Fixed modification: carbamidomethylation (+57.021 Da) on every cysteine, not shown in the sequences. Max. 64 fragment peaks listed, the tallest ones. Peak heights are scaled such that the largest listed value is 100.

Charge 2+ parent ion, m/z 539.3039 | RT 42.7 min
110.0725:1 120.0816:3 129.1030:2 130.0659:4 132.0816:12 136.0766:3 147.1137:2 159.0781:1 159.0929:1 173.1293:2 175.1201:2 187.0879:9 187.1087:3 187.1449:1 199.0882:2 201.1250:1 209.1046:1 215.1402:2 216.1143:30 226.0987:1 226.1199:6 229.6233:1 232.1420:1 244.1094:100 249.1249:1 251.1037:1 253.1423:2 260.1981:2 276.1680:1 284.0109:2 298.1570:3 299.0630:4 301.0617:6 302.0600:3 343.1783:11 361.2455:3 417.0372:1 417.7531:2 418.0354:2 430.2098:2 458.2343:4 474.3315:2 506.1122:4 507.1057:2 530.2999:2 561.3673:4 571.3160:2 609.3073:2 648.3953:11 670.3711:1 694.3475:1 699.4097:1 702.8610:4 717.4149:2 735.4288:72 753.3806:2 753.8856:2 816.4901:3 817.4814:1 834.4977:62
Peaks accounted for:
147.11  y1 +K
260.20  y2 +L
361.25  y3 +T
474.33  y4 +L
561.37  y5 +S
648.40  y6 +S
735.43  y7 +S
834.50  y8 +V
417.75  y8++
244.11  b2 +GW
343.18  b3 +V
430.21  b4 +S
129.10  y1-H2O
717.41  y7-H2O
816.49  y8-H2O
226.10  b2-H2O
216.11  a2
530.30  precursor-H2O++
173.13  internal SL-CO
187.11  internal VS
187.14  internal LT-CO
201.13  internal SL
215.14  internal LT
159.09  immonium W
Hits:
1. GWVSSSLTLK (99%)
Modified residues: none
Chemical formula: C49H80N12O15
Calculated monoisotopic mass: 1076.5866 Da
Protein: Basal cell adhesion molecule (BCAM, P50895)
Organism: Homo sapiens
Observed mass: 1076.593 Da
Residues the ladder does not order: G1-W2

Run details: In terms of species, the sample is from Homo sapiens. Ions fragmented via HCD.